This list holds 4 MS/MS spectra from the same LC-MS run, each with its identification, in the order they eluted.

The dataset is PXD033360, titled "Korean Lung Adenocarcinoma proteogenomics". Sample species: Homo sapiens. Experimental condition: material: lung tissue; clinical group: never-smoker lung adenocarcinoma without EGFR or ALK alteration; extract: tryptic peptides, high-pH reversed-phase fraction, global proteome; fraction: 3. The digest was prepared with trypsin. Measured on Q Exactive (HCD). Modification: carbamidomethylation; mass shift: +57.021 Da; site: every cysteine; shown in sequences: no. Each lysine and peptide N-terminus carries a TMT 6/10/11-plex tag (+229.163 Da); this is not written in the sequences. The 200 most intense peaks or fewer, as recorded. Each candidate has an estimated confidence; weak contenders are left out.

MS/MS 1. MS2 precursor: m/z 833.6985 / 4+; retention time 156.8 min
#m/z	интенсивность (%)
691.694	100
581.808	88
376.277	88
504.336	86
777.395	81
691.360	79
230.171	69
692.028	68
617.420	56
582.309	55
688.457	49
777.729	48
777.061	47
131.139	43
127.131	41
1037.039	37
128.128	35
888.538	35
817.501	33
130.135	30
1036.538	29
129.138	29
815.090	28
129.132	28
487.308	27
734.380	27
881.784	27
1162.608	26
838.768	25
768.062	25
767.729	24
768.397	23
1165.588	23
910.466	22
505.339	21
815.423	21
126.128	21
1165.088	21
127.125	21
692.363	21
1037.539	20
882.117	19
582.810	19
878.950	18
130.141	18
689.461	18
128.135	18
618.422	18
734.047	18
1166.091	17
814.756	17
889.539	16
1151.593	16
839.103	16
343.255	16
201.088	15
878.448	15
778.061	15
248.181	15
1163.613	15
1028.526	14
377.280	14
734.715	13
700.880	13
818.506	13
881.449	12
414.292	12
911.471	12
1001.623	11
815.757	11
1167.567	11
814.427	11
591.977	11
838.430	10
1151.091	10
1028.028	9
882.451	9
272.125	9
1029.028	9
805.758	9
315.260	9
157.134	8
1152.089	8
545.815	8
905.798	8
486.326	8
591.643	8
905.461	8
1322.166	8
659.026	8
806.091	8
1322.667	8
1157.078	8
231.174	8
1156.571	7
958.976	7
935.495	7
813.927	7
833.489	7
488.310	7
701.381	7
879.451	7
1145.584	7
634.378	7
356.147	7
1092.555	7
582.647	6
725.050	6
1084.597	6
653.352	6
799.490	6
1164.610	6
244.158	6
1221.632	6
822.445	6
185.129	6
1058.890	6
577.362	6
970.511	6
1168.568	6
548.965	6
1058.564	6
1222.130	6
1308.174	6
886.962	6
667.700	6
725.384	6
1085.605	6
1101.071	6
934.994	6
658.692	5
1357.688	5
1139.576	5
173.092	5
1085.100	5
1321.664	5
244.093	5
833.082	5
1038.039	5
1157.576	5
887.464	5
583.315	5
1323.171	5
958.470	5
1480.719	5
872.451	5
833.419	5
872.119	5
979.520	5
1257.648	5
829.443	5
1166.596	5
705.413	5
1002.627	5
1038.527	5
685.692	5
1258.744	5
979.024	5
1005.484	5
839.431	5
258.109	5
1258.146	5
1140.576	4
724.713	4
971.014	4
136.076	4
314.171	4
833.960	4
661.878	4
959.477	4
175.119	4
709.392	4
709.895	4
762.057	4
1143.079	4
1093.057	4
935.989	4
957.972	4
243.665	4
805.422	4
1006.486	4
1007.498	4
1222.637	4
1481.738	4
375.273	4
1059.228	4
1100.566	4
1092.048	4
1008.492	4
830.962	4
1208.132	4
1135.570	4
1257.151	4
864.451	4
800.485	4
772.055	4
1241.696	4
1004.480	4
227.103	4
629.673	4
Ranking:
1) LAYGAGREDVRPEEIADQELAEALQK as its M+2 isotope | secure
PTMs: only the fixed ones
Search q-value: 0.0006
Organism: Homo sapiens
Ions assigned: 126.128 [reporter], 127.125 [reporter], 127.131 [reporter], 128.128 [reporter], 128.135 [reporter], 129.132 [reporter], 129.138 [reporter], 130.135 [reporter], 130.141 [reporter], 131.139 [reporter], 136.076 [immonium Y], 157.134 [IA-CO internal], 173.092 [AE-CO internal], 185.129 [IA internal], 201.088 [AE internal], 227.103 [PE internal], 230.171 [tag ion], 231.174 [tag ion isotope], 244.093 [DQ internal], 244.158 [y2-NH3^2+], 258.109 [QE internal], 272.125 [AEA internal], 314.171 [EIA internal], 315.260 [a1], 343.255 [b1], 356.147 [PEE internal], 376.277 [y1], 377.280 [y1 isotope], 414.292 [b2], 486.326 [y2-H2O], 487.308 [y2-NH3], 488.310 [y2-NH3 isotope], 504.336 [y2], 505.339 [y2 isotope], 577.362 [b3], 581.808 [b9^2+], 582.309 [b9^2+ isotope], 582.810 [b9^2+ 2nd isotope], 583.315 [b9^2+ 3rd isotope], 591.643 [b14^3+], 591.977 [b14^3+ isotope], 617.420 [y3], 618.422 [y3 isotope], 634.378 [b4], 688.457 [y4], 689.461 [y4 isotope], 691.360 [b17^3+], 691.694 [b17^3+ isotope], 692.028 [b17^3+ 2nd isotope], 692.363 [b17^3+ 3rd isotope], 700.880 [b11-NH3^2+], 701.381 [b11-NH3^2+ isotope], 705.413 [b5], 709.392 [b11^2+], 709.895 [b11^2+ isotope], 734.047 [b18^3+], 734.380 [b18^3+ isotope], 734.715 [b18^3+ 2nd isotope], 777.061 [b19^3+], 777.395 [b19^3+ isotope], 777.729 [b19^3+ 2nd isotope], 778.061 [b19^3+ 3rd isotope], 799.490 [y5-H2O], 813.927 [b13-NH3^2+], 814.427 [b13-NH3^2+ isotope], 817.501 [y5], 818.506 [y5 isotope], 822.445 [b13^2+], 838.430 [b21^3+], 838.768 [b21^3+ isotope], 839.103 [b21^3+ 2nd isotope], 839.431 [b21^3+ 3rd isotope], 878.448 [b14-NH3^2+], 878.950 [b14-NH3^2+ isotope], 879.451 [b14-NH3^2+ 2nd isotope], 881.449 [b22^3+], 881.784 [b22^3+ isotope], 882.117 [b22^3+ 2nd isotope], 882.451 [b22^3+ 3rd isotope], 886.962 [b14^2+], 887.464 [b14^2+ isotope], 888.538 [y6], 889.539 [y6 isotope], 934.994 [b15-NH3^2+], 935.495 [b15-NH3^2+ isotope], 970.511 [b16-NH3^2+], 971.014 [b16-NH3^2+ isotope], 979.024 [b16^2+], 979.520 [b16^2+ isotope], 1001.623 [y7], 1002.627 [y7 isotope], 1028.028 [b17-NH3^2+], 1028.526 [b17-NH3^2+ isotope], 1029.028 [b17-NH3^2+ 2nd isotope], 1036.538 [b17^2+], 1037.039 [b17^2+ isotope], 1037.539 [b17^2+ 2nd isotope], 1038.039 [b17^2+ 3rd isotope], 1084.597 [y17^2+], 1085.100 [y17^2+ isotope], 1085.605 [y17^2+ 2nd isotope], 1092.048 [b18-NH3^2+], 1092.555 [b18-NH3^2+ isotope], 1093.057 [b18-NH3^2+ 2nd isotope], 1100.566 [b18^2+], 1101.071 [b18^2+ isotope], 1145.584 [b9-NH3], 1156.571 [b19-NH3^2+], 1157.078 [b19-NH3^2+ isotope], 1157.576 [b19-NH3^2+ 2nd isotope], 1162.608 [b9], 1163.613 [b9 isotope], 1164.610 [b9 2nd isotope], 1165.088 [b19^2+], 1165.588 [b19^2+ isotope], 1166.091 [b19^2+ 2nd isotope], 1166.596 [b19^2+ 3rd isotope], 1221.632 [b20^2+], 1222.130 [b20^2+ isotope], 1222.637 [b20^2+ 2nd isotope], 1241.696 [y9-NH3], 1257.151 [b21^2+], 1257.648 [b21^2+ isotope], 1258.146 [b21^2+ 2nd isotope], 1321.664 [b22^2+], 1322.166 [b22^2+ isotope], 1322.667 [b22^2+ 2nd isotope], 1323.171 [b22^2+ 3rd isotope]

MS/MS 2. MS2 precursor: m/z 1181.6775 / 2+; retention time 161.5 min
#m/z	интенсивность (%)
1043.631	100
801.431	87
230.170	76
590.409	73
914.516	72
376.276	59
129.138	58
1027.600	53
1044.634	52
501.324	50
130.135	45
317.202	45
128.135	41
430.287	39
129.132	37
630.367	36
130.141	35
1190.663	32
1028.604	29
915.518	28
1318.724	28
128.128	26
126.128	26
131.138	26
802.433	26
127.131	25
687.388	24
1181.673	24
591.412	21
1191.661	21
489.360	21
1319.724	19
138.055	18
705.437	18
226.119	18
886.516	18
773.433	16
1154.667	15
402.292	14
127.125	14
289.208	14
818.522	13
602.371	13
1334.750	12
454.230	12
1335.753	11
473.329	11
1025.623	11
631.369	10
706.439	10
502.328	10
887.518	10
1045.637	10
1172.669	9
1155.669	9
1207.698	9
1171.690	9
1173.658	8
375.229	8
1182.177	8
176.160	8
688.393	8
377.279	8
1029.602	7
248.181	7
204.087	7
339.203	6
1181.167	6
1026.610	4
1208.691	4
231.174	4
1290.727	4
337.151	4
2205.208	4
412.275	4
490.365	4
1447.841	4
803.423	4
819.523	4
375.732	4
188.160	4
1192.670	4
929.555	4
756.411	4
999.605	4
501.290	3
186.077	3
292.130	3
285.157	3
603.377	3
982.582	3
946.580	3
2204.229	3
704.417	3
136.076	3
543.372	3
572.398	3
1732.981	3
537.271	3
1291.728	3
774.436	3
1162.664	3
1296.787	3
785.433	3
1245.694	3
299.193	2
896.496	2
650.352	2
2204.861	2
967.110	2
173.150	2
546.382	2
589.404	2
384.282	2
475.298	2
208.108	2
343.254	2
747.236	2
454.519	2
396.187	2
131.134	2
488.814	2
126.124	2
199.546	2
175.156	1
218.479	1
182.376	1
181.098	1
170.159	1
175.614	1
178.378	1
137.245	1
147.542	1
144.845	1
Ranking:
1) SLAEGNLLYQPQLDTLK as its M+1 isotope | secure
PTMs: only the fixed ones
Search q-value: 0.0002
Organism: Homo sapiens
Ions assigned: 126.124 [reporter], 126.128 [reporter], 127.125 [reporter], 127.131 [reporter], 128.128 [reporter], 128.135 [reporter], 129.132 [reporter], 129.138 [reporter], 130.135 [reporter], 130.141 [reporter], 131.134 [reporter], 131.138 [reporter], 136.076 [immonium Y], 226.119 [QP internal], 230.170 [tag ion], 231.174 [tag ion isotope], 285.157 [GNL internal], 289.208 [a1], 292.130 [YQ internal], 317.202 [b1], 339.203 [PQL internal], 376.276 [y1], 377.279 [y1 isotope], 402.292 [a2], 412.275 [b2-H2O], 430.287 [b2], 454.230 [PQLD internal], 473.329 [a3], 489.360 [y2], 490.365 [y2 isotope], 501.324 [b3], 502.328 [b3 isotope], 572.398 [y3-H2O], 590.409 [y3], 591.412 [y3 isotope], 602.371 [a4], 603.377 [a4 isotope], 630.367 [b4], 631.369 [b4 isotope], 687.388 [b5], 688.393 [b5 isotope], 705.437 [y4], 706.439 [y4 isotope], 773.433 [a6], 774.436 [a6 isotope], 801.431 [b6], 802.433 [b6 isotope], 818.522 [y5], 819.523 [y5 isotope], 886.516 [a7], 887.518 [a7 isotope], 914.516 [b7], 915.518 [b7 isotope], 929.555 [y6-NH3], 946.580 [y6], 999.605 [a8], 1025.623 [y7-H2O], 1026.610 [y7-NH3], 1027.600 [b8], 1028.604 [b8 isotope], 1029.602 [b8 2nd isotope], 1043.631 [y7], 1044.634 [y7 isotope], 1045.637 [y7 2nd isotope], 1154.667 [y8-NH3], 1155.669 [y8-NH3 isotope], 1162.664 [a9], 1171.690 [y8], 1172.669 [precursor-NH3^2+], 1190.663 [b9], 1191.661 [b9 isotope], 1192.670 [b9 2nd isotope], 1290.727 [a10], 1291.728 [a10 isotope], 1318.724 [b10], 1319.724 [b10 isotope], 1334.750 [y9], 1335.753 [y9 isotope], 1447.841 [y10]

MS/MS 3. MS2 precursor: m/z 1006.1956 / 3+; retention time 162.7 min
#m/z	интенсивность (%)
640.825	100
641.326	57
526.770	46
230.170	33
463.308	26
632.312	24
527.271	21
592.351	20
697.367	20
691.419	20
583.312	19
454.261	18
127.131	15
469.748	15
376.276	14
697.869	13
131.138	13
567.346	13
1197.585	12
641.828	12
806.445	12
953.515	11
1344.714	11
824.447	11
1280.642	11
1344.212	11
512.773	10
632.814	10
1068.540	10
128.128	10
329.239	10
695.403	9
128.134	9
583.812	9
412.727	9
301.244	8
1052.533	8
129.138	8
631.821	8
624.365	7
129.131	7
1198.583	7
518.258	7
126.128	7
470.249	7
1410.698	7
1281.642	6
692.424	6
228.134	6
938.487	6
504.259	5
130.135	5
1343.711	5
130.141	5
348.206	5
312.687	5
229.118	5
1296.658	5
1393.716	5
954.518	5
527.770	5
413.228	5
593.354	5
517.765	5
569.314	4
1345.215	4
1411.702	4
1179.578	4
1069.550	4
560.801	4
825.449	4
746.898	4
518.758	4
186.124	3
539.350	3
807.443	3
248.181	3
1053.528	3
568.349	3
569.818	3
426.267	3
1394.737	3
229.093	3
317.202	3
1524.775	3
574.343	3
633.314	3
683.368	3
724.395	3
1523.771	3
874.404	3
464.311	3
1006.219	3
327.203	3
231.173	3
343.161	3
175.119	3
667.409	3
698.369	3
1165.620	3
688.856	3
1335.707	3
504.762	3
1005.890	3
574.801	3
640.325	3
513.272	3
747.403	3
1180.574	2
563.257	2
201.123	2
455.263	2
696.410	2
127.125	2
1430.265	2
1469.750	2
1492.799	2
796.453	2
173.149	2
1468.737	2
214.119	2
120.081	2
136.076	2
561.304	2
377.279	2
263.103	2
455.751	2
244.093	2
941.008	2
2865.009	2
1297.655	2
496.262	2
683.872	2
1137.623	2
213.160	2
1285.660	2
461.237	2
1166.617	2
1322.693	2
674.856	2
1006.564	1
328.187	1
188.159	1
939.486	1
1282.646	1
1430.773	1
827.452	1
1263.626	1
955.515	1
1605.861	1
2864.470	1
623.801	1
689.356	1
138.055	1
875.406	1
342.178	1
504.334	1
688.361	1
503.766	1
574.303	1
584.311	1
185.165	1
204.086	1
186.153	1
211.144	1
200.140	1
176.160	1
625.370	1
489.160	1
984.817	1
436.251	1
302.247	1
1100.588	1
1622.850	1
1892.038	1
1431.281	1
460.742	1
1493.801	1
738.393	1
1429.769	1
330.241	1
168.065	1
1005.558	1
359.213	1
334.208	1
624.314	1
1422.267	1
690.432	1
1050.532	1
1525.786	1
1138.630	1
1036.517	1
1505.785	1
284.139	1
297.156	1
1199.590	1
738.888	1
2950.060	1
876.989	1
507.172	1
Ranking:
1) SHLGAENNIDLVLNVEDFDVESK as its M+1 isotope | secure
PTMs: only the fixed ones
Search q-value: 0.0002
Organism: Homo sapiens
Ions assigned: 120.081 [immonium F], 126.128 [reporter], 127.125 [reporter], 127.131 [reporter], 128.128 [reporter], 128.134 [reporter], 129.131 [reporter], 129.138 [reporter], 130.135 [reporter], 130.141 [reporter], 131.138 [reporter], 185.165 [LV-CO internal], 186.124 [NV-CO internal], 200.140 [NI-CO internal], 201.123 [ID-CO internal], 213.160 [LV internal], 214.119 [NV internal], 228.134 [NI internal], 229.093 [NN internal], 229.118 [ID internal], 230.170 [tag ion], 231.173 [tag ion isotope], 244.093 [EN internal], 263.103 [DF internal], 312.687 [b4^2+], 317.202 [b1], 327.203 [VLN internal], 328.187 [DLV internal], 342.178 [NNI internal], 343.161 [NID internal], 348.206 [b5^2+], 376.276 [y1], 377.279 [y1 isotope], 412.727 [b6^2+], 413.228 [b6^2+ isotope], 426.267 [a2], 436.251 [b2-H2O], 454.261 [b2], 455.263 [b2 isotope], 460.742 [b7-H2O^2+], 461.237 [b7-NH3^2+], 463.308 [y2], 464.311 [y2 isotope], 469.748 [b7^2+], 470.249 [b7^2+ isotope], 507.172 [EDFD internal], 517.765 [b8-H2O^2+], 518.258 [b8-NH3^2+], 518.758 [b8-NH3^2+ isotope], 526.770 [b8^2+], 527.271 [b8^2+ isotope], 527.770 [b8^2+ 2nd isotope], 539.350 [a3], 567.346 [b3], 568.349 [b3 isotope], 574.303 [b9-H2O^2+], 574.343 [y3-H2O], 574.801 [b9-NH3^2+], 583.312 [b9^2+], 583.812 [b9^2+ isotope], 584.311 [b9^2+ 2nd isotope], 592.351 [y3], 593.354 [y3 isotope], 624.365 [b4], 625.370 [b4 isotope], 631.821 [b10-H2O^2+], 632.312 [b10-NH3^2+], 632.814 [b10-NH3^2+ isotope], 633.314 [b10-NH3^2+ 2nd isotope], 640.825 [b10^2+], 641.326 [b10^2+ isotope], 641.828 [b10^2+ 2nd isotope], 667.409 [a5], 688.361 [b11-H2O^2+], 688.856 [b11-NH3^2+], 689.356 [b11-NH3^2+ isotope], 691.419 [y4], 692.424 [y4 isotope], 695.403 [b5], 696.410 [b5 isotope], 697.367 [b11^2+], 697.869 [b11^2+ isotope], 698.369 [b11^2+ 2nd isotope], 738.393 [b12-NH3^2+], 746.898 [b12^2+], 747.403 [b12^2+ isotope], 796.453 [a6], 806.445 [y5], 807.443 [y5 isotope], 824.447 [b6], 825.449 [b6 isotope], 938.487 [b7], 939.486 [b7 isotope], 953.515 [y6], 954.518 [y6 isotope], 955.515 [y6 2nd isotope], 1050.532 [y7-H2O], 1052.533 [b8], 1053.528 [b8 isotope], 1068.540 [y7], 1069.550 [y7 isotope], 1137.623 [a9], 1138.630 [a9 isotope], 1165.620 [b9], 1166.617 [b9 isotope], 1179.578 [y8-H2O], 1180.574 [y8-H2O isotope], 1197.585 [y8], 1198.583 [y8 isotope], 1199.590 [y8 2nd isotope], 1263.626 [b10-NH3], 1280.642 [b10], 1281.642 [b10 isotope], 1282.646 [b10 2nd isotope], 1296.658 [y9], 1297.655 [y9 isotope], 1393.716 [b11], 1410.698 [y10], 1411.702 [y10 isotope], 1492.799 [b12], 1493.801 [b12 isotope], 1523.771 [y11], 1524.775 [y11 isotope], 1525.786 [y11 2nd isotope], 1622.850 [y12]

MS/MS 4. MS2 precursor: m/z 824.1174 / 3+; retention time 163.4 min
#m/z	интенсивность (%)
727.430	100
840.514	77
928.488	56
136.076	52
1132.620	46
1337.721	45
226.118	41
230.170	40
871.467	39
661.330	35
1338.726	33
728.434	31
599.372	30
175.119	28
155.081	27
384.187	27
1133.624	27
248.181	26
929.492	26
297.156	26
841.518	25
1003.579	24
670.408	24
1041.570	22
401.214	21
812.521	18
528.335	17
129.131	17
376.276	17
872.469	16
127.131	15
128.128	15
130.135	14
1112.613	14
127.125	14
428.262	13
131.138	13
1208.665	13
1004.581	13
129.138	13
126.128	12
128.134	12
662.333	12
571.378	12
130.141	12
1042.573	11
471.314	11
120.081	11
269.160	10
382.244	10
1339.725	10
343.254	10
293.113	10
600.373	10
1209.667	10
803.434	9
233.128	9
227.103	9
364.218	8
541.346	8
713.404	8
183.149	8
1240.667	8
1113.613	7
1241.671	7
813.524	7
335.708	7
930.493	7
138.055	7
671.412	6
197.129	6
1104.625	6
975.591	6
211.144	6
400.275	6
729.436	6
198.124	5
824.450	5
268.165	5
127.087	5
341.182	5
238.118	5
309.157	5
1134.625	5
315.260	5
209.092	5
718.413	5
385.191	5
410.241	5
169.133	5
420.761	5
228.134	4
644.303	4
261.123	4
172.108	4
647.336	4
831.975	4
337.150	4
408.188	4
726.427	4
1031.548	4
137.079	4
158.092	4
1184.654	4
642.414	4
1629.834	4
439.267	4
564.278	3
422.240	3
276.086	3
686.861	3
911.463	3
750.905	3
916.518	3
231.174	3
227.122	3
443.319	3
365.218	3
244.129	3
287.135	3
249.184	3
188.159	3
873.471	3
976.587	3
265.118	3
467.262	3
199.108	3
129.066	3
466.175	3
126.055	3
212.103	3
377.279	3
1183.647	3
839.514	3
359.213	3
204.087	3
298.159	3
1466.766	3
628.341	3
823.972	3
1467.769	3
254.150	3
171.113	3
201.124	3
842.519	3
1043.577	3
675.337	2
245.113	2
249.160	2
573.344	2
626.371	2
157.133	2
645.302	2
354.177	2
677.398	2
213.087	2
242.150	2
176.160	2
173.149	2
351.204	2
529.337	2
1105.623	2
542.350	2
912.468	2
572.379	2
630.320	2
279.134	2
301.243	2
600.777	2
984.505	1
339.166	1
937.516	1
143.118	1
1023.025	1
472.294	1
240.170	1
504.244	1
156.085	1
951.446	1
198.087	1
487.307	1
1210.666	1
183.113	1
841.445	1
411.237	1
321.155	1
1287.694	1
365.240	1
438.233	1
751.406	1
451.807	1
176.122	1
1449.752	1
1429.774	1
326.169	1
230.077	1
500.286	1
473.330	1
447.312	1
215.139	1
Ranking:
1) LGAGAAGLYEPGAALGPLPYPER as its M+1 isotope | secure
PTMs: only the fixed ones
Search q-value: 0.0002
Organism: Homo sapiens
Ions assigned: 126.128 [reporter], 127.087 [PG-CO internal], 127.125 [reporter], 127.131 [reporter], 128.128 [reporter], 128.134 [reporter], 129.066 [GA internal], 129.131 [reporter], 129.138 [reporter], 130.135 [reporter], 130.141 [reporter], 131.138 [reporter], 136.076 [immonium Y], 137.079 [immonium Y isotope], 143.118 [GL-CO internal], 155.081 [PG internal], 156.085 [PG internal isotope], 158.092 [y1-NH3], 171.113 [GL internal], 175.119 [y1], 176.122 [y1 isotope], 183.149 [PL-CO internal], 199.108 [EP-CO internal], 209.092 [EP-H2O internal], 211.144 [PL internal], 226.118 [PGA internal], 227.103 [EP internal], 227.122 [PGA internal isotope], 230.170 [tag ion], 231.174 [tag ion isotope], 233.128 [PY-CO internal], 242.150 [AGL internal], 261.123 [PY internal], 265.118 [YE-CO internal], 268.165 [LGP internal], 287.135 [y2-NH3], 293.113 [YE internal], 297.156 [PGAA internal], 298.159 [PGAA internal isotope], 315.260 [a1], 343.254 [b1], 365.218 [GPLP internal], 384.187 [y3-NH3], 385.191 [y3-NH3 isotope], 400.275 [b2], 401.214 [y3], 410.241 [PGAAL internal], 443.319 [a3], 467.262 [PGAALG internal], 471.314 [b3], 528.335 [b4], 529.337 [b4 isotope], 564.278 [y4], 571.378 [a5], 572.379 [a5 isotope], 599.372 [b5], 600.373 [b5 isotope], 642.414 [a6], 644.303 [y5-NH3], 645.302 [y5-NH3 isotope], 661.330 [y5], 662.333 [y5 isotope], 670.408 [b6], 671.412 [b6 isotope], 727.430 [b7], 728.434 [b7 isotope], 729.436 [b7 2nd isotope], 812.521 [a8], 813.524 [a8 isotope], 840.514 [b8], 841.518 [b8 isotope], 842.519 [b8 2nd isotope], 871.467 [y7], 872.469 [y7 isotope], 873.471 [y7 2nd isotope], 911.463 [y8-NH3], 912.468 [y8-NH3 isotope], 928.488 [y8], 929.492 [y8 isotope], 930.493 [y8 2nd isotope], 1003.579 [b9], 1004.581 [b9 isotope], 1041.570 [y9], 1042.573 [y9 isotope], 1043.577 [y9 2nd isotope], 1104.625 [a10], 1105.623 [a10 isotope], 1112.613 [y10], 1113.613 [y10 isotope], 1132.620 [b10], 1133.624 [b10 isotope], 1134.625 [b10 2nd isotope], 1183.647 [y11], 1184.654 [y11 isotope], 1240.667 [y12], 1241.671 [y12 isotope], 1337.721 [y13], 1338.726 [y13 isotope], 1339.725 [y13 2nd isotope], 1466.766 [y14], 1467.769 [y14 isotope], 1629.834 [y15]